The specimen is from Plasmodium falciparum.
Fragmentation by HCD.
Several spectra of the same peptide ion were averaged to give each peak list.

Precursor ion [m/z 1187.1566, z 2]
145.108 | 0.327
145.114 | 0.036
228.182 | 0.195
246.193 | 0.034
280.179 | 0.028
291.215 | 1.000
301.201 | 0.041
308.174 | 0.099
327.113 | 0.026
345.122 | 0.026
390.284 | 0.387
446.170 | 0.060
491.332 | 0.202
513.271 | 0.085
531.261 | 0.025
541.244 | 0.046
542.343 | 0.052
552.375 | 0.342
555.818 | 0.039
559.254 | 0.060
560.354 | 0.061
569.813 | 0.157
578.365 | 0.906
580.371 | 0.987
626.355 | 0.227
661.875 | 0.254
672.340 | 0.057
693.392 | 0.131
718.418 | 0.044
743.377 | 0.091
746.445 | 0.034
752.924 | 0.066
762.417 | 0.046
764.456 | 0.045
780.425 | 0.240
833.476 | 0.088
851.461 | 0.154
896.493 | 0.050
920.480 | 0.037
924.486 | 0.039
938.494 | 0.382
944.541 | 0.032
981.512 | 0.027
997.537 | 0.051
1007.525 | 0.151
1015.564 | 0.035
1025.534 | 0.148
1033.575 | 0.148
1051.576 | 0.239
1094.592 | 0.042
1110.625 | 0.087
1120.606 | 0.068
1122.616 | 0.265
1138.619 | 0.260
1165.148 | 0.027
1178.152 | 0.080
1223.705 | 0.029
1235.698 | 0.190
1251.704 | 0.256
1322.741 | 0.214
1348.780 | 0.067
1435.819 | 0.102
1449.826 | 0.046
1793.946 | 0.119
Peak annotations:
291.215,y1
390.284,y2
491.332,y3
578.365,y4
693.392,y5
780.425,y6
851.461,y7
938.494,y8
1051.576,y9
1122.616,y10
1235.698,y11
1348.780,y12
1449.826,y13
1793.946,y16
1033.575,y17^2+
308.174,b1
580.371,b2
764.456,b4
924.486,b5
1025.534,b6
1138.619,b7
1251.704,b8
1322.741,b9
661.875,b9^2+
1435.819,b10
718.418,b10^2+
560.354,y4-H2O
762.417,y6-H2O
920.480,y8-H2O
746.445,b4-H2O
1007.525,b6-H2O
1120.606,b7-H2O
752.924,b11-H2O^2+
280.179,a1
552.375,a2
896.493,a5
997.537,a6
1110.625,a7
1223.705,a8
1178.152,parent-H2O^2+
327.113,internal PSC[+57.0215]-H2O
345.122,internal PSC[+57.0215]
446.170,internal PSC[+57.0215]T
559.254,internal PSC[+57.0215]TI
672.340,internal PSC[+57.0215]TIL
145.108,whole tag
First choice: [+144.1021]-YK[+144.1021]PSC[+57.0215]TILALSASDSTVK[+144.1021] (0.99)
Mods: an iTRAQ 4-plex tag on the N-terminus, an iTRAQ 4-plex tag on K2, carbamidomethylation on C5 and an iTRAQ 4-plex tag on K18 | Share of listed intensity explained: 87% | Backbone bonds with an ion: 16 of 17 | Order not shown by the fragments: P3-S4